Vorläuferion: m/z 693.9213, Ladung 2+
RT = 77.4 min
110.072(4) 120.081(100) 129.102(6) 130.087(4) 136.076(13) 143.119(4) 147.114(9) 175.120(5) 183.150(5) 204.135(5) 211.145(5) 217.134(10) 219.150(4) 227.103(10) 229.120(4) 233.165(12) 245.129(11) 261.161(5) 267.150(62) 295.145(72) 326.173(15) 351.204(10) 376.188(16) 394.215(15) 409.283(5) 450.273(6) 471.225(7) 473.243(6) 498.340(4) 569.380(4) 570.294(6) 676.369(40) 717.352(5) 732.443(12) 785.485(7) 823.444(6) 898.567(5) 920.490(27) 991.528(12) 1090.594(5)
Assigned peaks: y1 +K (147.114), y7 (785.485), y8 +L (898.567), b2 +LF (261.161), b3 +D (376.188), y1-18 (129.102), y1-17 (130.087), a2 (233.165), immonium F (120.081)
First choice: LFDLLQNVALIK
Assignment confidence: 90%
Modifications: none
Chemical formula: C66H111N15O17
Mass error: -0.1 ppm
Cleavages seen: 5 of 11
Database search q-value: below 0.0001

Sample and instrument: Digest: trypsin. Fragmentation was carried out by HCD.